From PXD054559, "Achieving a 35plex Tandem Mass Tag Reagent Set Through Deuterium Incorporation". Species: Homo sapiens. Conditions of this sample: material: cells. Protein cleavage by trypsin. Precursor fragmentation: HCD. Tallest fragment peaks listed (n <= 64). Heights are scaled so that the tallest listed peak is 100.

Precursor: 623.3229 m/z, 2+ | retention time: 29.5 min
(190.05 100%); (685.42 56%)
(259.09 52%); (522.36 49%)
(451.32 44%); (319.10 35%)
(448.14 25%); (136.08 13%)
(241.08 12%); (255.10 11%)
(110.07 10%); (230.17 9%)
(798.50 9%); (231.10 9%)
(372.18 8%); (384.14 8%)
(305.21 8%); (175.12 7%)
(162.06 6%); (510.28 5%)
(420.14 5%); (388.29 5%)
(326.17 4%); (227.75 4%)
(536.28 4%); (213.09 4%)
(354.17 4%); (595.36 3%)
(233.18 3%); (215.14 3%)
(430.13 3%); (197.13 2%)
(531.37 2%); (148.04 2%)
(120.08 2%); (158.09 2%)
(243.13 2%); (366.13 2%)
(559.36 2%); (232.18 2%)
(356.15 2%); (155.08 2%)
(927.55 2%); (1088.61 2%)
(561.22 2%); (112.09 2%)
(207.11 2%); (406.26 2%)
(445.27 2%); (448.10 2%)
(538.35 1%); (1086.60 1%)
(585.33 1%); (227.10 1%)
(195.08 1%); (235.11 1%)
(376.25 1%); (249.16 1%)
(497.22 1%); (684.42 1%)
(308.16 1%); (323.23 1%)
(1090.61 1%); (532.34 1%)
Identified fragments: y_1 +K[TMTpro] 451.32, y_2 +A 522.36, y_3 +Y 685.42, y_4 +I 798.50, y_5 +E 927.55, b_1 +[Acetyl]-M[Oxidation] 190.05, b_2 +E 319.10, b_3 +E 448.14, b_4 +I 561.22, b_2-CH4SO 255.10, b_3-CH4SO 384.14, b_3-H2O 430.13, b_4-CH4SO 497.22, a_1 162.06, a_3 420.14, int YA-CO 207.11, int EI-CO 215.14, int EE-CO 231.10, int YA 235.11, int EE-H2O 241.08, int EI 243.13, int EE 259.09, int EEI-H2O 354.17, int EEI 372.18, immonium Y 136.08, whole tag 305.21
Assignment: [Acetyl]-M[Oxidation]EEIYAK[TMTpro]
Posterior probability: 99%
Monoisotopic mass: 1244.6283 Da
Explained intensity: 82%
Cleavages seen: 6 of 6
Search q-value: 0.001
Protein match: Nucleoporin Nup43 (NUP43, Q8NFH3)
Order not shown by the fragments: none